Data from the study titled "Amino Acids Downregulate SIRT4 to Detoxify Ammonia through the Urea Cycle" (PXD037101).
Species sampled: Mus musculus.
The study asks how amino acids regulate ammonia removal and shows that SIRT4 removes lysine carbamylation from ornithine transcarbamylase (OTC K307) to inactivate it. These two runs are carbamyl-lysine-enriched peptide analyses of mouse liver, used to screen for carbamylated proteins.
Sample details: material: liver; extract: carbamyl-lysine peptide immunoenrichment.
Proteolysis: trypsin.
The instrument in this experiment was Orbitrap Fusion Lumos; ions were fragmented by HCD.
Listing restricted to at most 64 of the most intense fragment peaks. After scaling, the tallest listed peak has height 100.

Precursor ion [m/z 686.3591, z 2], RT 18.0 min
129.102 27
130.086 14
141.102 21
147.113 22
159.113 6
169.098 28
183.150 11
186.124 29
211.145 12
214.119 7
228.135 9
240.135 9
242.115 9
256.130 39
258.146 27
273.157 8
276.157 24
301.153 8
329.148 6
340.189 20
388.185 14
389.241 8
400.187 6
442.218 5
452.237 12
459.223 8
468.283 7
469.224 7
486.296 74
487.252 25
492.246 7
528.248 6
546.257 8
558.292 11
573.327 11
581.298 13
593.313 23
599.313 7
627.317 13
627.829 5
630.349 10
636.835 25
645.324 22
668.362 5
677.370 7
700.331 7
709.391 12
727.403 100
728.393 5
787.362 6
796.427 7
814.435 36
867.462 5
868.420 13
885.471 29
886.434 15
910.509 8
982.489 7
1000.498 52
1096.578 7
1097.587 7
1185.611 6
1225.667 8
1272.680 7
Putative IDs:
  VSK(+57.02)DASPGSPLEK (confidence 0.90)
Modified residues: carbamidomethylation on K3; Elemental formula: C58H98N16O22; Monoisotopic mass: 1370.7042 Da; Mass error: -0.4 ppm; Explained intensity: 82%; Bonds covered: 12 of 12; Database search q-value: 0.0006; Taxon: Mus musculus
Fragment matches:
129.102 27 y(1)-H2O
130.086 14 y(1)-NH3
141.102 21 ?
147.113 22 y(1)
159.113 6 a(2)
169.098 28 b(2)-H2O
183.150 11 internal PL-CO
186.124 29 ?
211.145 12 internal PL
214.119 7 ?
228.135 9 ?
240.135 9 ?
242.115 9 internal SPG
256.130 39 internal ASP
258.146 27 y(2)-H2O
273.157 8 internal SK(+57.02)
276.157 24 y(2)
301.153 8 internal K(+57.02)D
329.148 6 internal SPGS
340.189 20 internal PLE
388.185 14 internal SK(+57.02)D
389.241 8 y(3)
400.187 6 ?
442.218 5 ?
452.237 12 ?
459.223 8 internal SK(+57.02)DA
468.283 7 y(4)-H2O
469.224 7 ?
486.296 74 y(4)
487.252 25 b(4)
492.246 7 b(10)++
528.248 6 ?
546.257 8 ?
558.292 11 b(5)
573.327 11 y(5)
581.298 13 internal PGSPLE
593.313 23 y(11)++
599.313 7 ?
627.317 13 b(6)-H2O
627.829 5 y(12)-H2O++
630.349 10 y(6)
636.835 25 y(12)++
645.324 22 b(6)
668.362 5 ?
677.370 7 ?
700.331 7 ?
709.391 12 y(7)-H2O
727.403 100 y(7)
728.393 5 ?
787.362 6 ?
796.427 7 y(8)-H2O
814.435 36 y(8)
867.462 5 y(9)-H2O
868.420 13 b(9)-H2O
885.471 29 y(9)
886.434 15 b(9)
910.509 8 ?
982.489 7 y(10)-H2O
1000.498 52 y(10)
1096.578 7 b(11)
1097.587 7 b(11) M+1
1185.611 6 y(11)
1225.667 8 ?
1272.680 7 ?